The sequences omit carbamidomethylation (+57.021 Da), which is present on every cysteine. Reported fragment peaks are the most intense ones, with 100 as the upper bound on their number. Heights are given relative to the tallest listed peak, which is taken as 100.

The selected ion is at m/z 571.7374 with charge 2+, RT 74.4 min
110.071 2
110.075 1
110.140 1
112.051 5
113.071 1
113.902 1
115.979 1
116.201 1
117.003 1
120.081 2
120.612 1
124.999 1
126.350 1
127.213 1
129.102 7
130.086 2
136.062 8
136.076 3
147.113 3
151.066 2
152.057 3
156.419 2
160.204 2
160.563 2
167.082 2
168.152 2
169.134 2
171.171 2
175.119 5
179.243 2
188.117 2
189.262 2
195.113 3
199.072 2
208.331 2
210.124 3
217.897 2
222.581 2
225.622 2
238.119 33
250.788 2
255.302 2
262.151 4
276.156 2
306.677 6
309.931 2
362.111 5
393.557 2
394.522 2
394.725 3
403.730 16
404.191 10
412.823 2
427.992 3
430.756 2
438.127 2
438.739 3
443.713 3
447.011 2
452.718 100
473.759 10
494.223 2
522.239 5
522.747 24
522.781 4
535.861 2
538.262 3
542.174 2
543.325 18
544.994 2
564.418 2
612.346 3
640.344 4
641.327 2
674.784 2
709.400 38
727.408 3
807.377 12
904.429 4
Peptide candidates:
* S(+79.97)APPS(+79.97)PALSR 0.99
PTMs: phosphorylation on S1 and phosphorylation on S5
Calculated monoisotopic mass: 1141.4570 Da
Share of listed intensity explained: 65%
Bond coverage: 5 of 9
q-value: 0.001
Residues the ladder does not order: S1-A2, P4-S5, P6-L8
Matched peaks:
  175.119 y1
  262.151 y2
  543.325 y5
  807.377 y7
  404.191 y7²⁺
  904.429 y8
  452.718 y8²⁺
  612.346 y6-H3PO4
  306.677 y6-H3PO4²⁺
  709.400 y7-H3PO4
  403.730 y8-H3PO4²⁺
  443.713 y8-H2O²⁺
  238.119 b3-H3PO4
  522.747 prec-H3PO4²⁺
  195.113 internal-PP
  362.111 internal-PPS(+79.97)

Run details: This sample is of Mus musculus origin. Recorded for this sample: material: cerebellar neural progenitor cells (primary culture); extract: phosphopeptides. Protease used: trypsin. Recorded on LTQ Orbitrap Elite.